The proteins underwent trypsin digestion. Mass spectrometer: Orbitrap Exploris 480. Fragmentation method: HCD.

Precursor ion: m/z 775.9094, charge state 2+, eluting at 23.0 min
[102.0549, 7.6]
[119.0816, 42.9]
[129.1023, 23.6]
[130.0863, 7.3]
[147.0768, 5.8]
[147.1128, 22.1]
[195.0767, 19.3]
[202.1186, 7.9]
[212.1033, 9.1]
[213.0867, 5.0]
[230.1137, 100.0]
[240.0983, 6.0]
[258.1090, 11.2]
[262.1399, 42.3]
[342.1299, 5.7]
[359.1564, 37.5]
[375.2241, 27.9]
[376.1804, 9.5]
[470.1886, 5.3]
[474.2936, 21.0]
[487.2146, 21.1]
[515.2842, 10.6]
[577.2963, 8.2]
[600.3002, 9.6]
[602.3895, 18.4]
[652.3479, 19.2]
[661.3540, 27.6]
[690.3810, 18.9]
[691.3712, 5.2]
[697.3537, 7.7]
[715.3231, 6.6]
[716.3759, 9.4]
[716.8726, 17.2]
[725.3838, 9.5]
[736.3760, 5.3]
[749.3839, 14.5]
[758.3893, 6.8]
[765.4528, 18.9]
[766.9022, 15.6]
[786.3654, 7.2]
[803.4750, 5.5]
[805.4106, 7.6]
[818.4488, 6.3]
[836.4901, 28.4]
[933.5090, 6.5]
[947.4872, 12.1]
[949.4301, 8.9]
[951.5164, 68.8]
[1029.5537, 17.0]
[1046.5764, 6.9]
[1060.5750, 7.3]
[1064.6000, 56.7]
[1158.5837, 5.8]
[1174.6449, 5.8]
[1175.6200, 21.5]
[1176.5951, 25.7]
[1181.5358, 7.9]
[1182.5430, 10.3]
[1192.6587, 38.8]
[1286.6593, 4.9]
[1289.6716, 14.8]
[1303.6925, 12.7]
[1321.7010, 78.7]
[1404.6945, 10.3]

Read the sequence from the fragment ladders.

The precursor m/z of 775.9094 at charge 2+ translates to a neutral mass of 1549.804 Da.

In the y series, reading runs from the C-terminus and begins at water plus a proton (19.018):
y1 147.1128: +128.0950 = K
y2 262.1399: +115.0271 = D
y3 375.2241: +113.0842 = L/I
y4 474.2936: +99.0695 = V
y5 602.3895: +128.0959 = K
y6 765.4528: +163.0633 = Y
y7 836.4901: +71.0373 = A
y8 951.5164: +115.0263 = D
y9 1064.6000: +113.0836 = L/I
y10 1192.6587: +128.0587 = Q
y11 1321.7010: +129.0423 = E
From the final y ion to the full peptide (MH+): 229.11 = possibly Q + T (order not shown)

Start at 1.007 (a proton) and follow the b series from the N-terminus:
b2 230.1137: +229.1064 = possibly Q + T (order not shown)
b3 359.1564: +129.0427 = E
b4 487.2146: +128.0582 = Q
b5 600.3002: +113.0856 = L/I
b6 715.3231: +115.0229 = D
b7 786.3654: +71.0423 = A
b8 949.4301: +163.0647 = Y
b10 1176.5951: +227.1650 = possibly K + V (order not shown)
b11 1289.6716: +113.0765 = L/I
b12 1404.6945: +115.0229 = D
MH+ - H2O - last b ion: 128.11 = K

Sequence with mass gaps: {229.1064}EQLDAYKVLDK. Mass does not tell L from I, so L stands for either.

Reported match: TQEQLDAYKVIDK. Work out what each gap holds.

The gap of 229.1064 is TQ, calculated 229.106.
Calculated mass 1549.799 Da; observed 1549.804 Da.

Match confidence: high
Peak assignments:
147.11,y1
262.14,y2
375.22,y3
474.29,y4
602.39,y5
765.45,y6
836.49,y7
951.52,y8
1064.60,y9
1192.66,y10
1321.70,y11
661.35,y11++
725.38,y12++
230.11,b2
359.16,b3
487.21,b4
600.30,b5
715.32,b6
786.37,b7
949.43,b8
1176.60,b10
1289.67,b11
1404.69,b12
129.10,y1-H2O
130.09,y1-NH3
933.51,y8-H2O
1174.64,y10-H2O
1303.69,y11-H2O
652.35,y11-H2O++
716.38,y12-H2O++
716.87,y12-NH3++
212.10,b2-H2O
213.09,b2-NH3
342.13,b3-NH3
470.19,b4-NH3
1158.58,b10-H2O
202.12,a2
766.90,p-H2O++
240.10,int. QE-H2O
258.11,int. QE
102.05,immonium E